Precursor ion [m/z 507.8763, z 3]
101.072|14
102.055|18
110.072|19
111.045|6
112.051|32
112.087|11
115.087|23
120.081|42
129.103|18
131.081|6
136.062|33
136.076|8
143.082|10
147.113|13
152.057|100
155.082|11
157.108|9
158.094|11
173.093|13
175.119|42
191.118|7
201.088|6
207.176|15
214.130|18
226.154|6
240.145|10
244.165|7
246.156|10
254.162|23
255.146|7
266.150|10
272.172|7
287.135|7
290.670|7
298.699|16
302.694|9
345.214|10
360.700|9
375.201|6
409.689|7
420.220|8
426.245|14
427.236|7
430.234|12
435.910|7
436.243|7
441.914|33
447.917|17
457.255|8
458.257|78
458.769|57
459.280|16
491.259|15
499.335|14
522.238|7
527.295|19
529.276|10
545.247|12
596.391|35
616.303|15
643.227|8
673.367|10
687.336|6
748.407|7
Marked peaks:
101.072 Imm-Q
102.055 Imm-E
112.087 Imm-R-NH3
120.081 Imm-F
157.108 y1-H2O+
158.094 y1-NH3+
175.119 y1+
214.130 b2+
246.156 y2+
375.201 y3+
522.238 y4+
529.276 y5-CH4SO+
545.247 b5-H3PO4+
616.303 y6-CH4SO+
643.227 b5+
Best candidate: RGS[Phospho]FDQASAM[Oxidation]EAR
Match confidence: likely, 80%
Could also be: RGSFDQAS[Phospho]AM[Oxidation]EAR (long shot, 5%)
Positional isomers that this scan does not fully resolve.
From protein: Pantothenate kinase (NCU03154, Q7SEX7); Residues: 527-539; Neutral mass: 1520.607 Da

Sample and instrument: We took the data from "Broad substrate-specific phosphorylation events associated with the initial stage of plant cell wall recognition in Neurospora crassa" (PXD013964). Sampled organism(s): Neurospora crassa. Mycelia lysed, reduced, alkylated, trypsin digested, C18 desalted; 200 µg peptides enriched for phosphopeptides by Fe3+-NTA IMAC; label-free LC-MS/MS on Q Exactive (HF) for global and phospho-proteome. Conditions of this sample: strain: FGSC 2489; genotype: wild type; medium: Vogel's salts, pre-grown on 2% sucrose; treatment: D-xylose; dose: 2 mM; time: 2 minute; extract: IMAC phosphopeptide enrichment. Protein cleavage by trypsin.